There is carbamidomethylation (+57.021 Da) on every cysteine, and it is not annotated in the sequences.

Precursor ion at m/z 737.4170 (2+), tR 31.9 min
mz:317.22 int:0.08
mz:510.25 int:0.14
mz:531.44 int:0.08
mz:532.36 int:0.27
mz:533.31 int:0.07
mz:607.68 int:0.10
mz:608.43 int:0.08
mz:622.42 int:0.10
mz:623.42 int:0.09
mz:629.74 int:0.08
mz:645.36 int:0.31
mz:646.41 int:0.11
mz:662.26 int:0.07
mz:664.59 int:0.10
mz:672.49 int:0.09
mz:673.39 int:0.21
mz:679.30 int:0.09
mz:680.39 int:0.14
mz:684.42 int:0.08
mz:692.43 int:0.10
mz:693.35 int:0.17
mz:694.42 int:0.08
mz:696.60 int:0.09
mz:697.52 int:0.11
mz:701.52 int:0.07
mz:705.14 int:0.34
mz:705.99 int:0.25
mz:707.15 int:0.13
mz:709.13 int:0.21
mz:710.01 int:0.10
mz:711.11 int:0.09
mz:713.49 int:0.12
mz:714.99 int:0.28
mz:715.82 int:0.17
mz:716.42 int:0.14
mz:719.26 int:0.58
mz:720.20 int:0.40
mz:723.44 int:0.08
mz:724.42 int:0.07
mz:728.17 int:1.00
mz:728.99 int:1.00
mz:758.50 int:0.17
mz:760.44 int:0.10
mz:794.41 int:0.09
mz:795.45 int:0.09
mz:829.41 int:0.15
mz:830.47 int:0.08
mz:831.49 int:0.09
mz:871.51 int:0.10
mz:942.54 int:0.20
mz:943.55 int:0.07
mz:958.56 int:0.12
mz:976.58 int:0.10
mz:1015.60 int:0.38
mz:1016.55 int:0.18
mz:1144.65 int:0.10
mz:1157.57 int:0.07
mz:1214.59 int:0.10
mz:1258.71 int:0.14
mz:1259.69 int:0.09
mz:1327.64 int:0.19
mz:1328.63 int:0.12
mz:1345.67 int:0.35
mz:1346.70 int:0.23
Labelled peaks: 317.22 y3, 532.36 y5, 645.36 y6, 758.50 y7, 871.51 y8, 958.56 y9, 1015.60 y10, 1144.65 y11, 1258.71 y12, 1345.67 y13, 673.39 y13^2+, 716.42 b7, 829.41 b8, 942.54 b9, 1157.57 b11, 1214.59 b12, 1327.64 b13, 664.59 b13^2+ or y13-H2O^2+, 728.17 precursor-H2O^2+, 533.31 y5 isotope, 646.41 y6 isotope, 830.47 b8 isotope, 943.55 b9 isotope, 1016.55 y10 isotope, 1259.69 y12 isotope, 1328.63 b13 isotope, 1346.70 y13 isotope
Proposed peptide: KSNEGSLLISQGLK
Match confidence: 99%
Formula: C63H112N18O22
Calculated monoisotopic mass: 1472.8199 Da
Mass error: -0.3 ppm
Matched intensity: 46%
Cleavages seen: 12 of 13
Measured neutral mass: 1472.819 Da

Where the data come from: Sample details: run type: standard; material: synthetic tryptic peptide pool. Acquisition: CID on Orbitrap Fusion ETD. Low-resolution MS/MS; allow 0.5 m/z on fragment masses. Source: synthetic peptides.